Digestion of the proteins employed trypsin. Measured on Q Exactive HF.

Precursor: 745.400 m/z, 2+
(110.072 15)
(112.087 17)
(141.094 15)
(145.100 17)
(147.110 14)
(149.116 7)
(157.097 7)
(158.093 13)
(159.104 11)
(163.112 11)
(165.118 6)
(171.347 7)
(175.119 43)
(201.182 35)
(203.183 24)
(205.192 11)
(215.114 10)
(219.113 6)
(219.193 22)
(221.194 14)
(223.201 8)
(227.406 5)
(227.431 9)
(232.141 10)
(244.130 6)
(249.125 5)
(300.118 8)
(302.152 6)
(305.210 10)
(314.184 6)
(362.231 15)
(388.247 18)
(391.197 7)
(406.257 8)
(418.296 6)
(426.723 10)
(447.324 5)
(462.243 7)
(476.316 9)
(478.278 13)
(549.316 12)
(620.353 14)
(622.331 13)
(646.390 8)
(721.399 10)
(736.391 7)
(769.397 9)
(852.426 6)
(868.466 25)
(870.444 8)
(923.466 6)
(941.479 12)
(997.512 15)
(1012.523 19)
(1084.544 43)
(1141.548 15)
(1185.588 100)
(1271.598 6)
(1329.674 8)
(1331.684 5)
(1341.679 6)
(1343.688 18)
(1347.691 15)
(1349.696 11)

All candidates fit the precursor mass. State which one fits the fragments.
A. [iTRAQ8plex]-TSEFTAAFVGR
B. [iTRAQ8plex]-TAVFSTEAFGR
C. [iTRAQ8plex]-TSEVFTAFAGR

It is A, [iTRAQ8plex]-TSEFTAAFVGR.

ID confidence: 99%
Peak annotations: 175.119: y1 +R; 232.141: y2 +G; 478.278: y4 +FV; 549.316: y5 +A; 620.353: y6 +A; 721.399: y7 +T; 868.466: y8 +F; 997.512: y9 +E; 1084.544: y10 +S; 406.257: b1 +[iTRAQ8plex]-T; 622.331: b3 +SE; 769.397: b4 +F; 870.444: b5 +T; 941.479: b6 +A; 1012.523: b7 +A; 158.093: y1-NH3; 215.114: y2-NH3; 314.184: y3-NH3; 852.426: b5-H2O; 923.466: b6-H2O; 736.391: precursor-H2O 2+; 244.130: internal TAA; 391.197: internal FTAA; 112.087: imm R-NH3; 305.210: tag ion